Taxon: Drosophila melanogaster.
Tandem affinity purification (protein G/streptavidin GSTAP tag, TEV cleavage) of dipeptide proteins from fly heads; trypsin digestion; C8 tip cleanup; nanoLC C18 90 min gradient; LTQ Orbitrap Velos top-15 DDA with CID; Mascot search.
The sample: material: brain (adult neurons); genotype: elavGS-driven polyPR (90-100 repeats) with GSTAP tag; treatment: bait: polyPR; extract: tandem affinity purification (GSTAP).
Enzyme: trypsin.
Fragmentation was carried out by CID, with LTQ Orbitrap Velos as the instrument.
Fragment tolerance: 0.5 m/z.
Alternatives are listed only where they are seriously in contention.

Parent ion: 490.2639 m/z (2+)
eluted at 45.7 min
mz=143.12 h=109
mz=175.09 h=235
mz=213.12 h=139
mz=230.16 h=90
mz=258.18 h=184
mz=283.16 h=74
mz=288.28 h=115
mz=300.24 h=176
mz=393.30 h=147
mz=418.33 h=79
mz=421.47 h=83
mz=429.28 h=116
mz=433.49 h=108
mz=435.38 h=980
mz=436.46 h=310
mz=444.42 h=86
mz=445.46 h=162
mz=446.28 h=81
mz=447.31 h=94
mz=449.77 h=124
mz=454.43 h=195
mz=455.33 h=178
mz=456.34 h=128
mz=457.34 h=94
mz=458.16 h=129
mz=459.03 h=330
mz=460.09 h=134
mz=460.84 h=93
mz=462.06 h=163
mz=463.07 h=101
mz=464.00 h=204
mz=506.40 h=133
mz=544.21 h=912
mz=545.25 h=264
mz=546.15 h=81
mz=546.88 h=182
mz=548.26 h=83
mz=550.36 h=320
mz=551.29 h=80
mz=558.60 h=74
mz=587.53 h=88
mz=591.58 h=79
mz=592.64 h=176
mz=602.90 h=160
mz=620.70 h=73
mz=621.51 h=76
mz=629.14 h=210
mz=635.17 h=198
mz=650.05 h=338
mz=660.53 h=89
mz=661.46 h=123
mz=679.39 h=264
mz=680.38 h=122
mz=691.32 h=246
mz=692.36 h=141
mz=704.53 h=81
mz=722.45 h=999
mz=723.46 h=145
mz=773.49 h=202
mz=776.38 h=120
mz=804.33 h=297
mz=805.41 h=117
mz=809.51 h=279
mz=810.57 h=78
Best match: [Carbamidomethyl]-ISSELFAR
Estimated probability: 65%
Precursor neutral mass: 978.513 Da
Assigned peaks: 143.12 a1, 175.09 y1, 230.16 a2, 258.18 b2, 393.30 y3, 506.40 y4, 587.53 b5, 722.45 y6, 723.46 y6 13C, 809.51 y7, 810.57 y7 13C